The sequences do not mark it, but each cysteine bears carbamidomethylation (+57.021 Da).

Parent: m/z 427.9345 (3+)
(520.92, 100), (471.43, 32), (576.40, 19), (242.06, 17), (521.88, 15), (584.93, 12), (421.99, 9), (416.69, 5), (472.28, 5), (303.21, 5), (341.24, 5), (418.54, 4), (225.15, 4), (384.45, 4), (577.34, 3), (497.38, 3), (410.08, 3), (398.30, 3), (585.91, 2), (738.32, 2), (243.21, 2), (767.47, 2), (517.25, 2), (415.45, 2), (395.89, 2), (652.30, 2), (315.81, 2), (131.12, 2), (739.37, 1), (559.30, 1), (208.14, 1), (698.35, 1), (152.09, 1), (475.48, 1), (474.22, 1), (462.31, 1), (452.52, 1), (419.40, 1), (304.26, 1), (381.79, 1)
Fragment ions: 225.15 (b2-NH3), 242.06 (b2), 303.21 (y2), 341.24 (b3), 421.99 (parent-H2O^3+), 471.43 (y8^2+), 520.92 (y9^2+), 584.93 (y10^2+)
Suggested sequence: LQVPTIIVDKR
Certainty: 0.99
Modified residues: none; Theoretical neutral mass: 1280.7816 Da; Mass error: +0.0 ppm; Protein match: Flavin-containing monooxygenase (KP509_34G041100, A0A8T2QKK6); Position in protein: 185-195; Precursor neutral mass: 1280.782 Da; Residues whose order the peaks leave open: P4-D9, K10-R11

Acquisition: This sample is of Ceratopteris richardii origin. Native protein complexes of fern (Ceratopteris richardii) frond extract were separated by size exclusion chromatography to profile co-fractionating proteins. Runs are consecutive fractions of a single separation, with no treatment comparison. Sample conditions: run type: fraction series; material: frond extract; extract: native extract, size exclusion chromatography. Protein digestion was performed with trypsin. Acquired on Orbitrap Fusion. The fragment scans are low resolution (about ±0.5 m/z).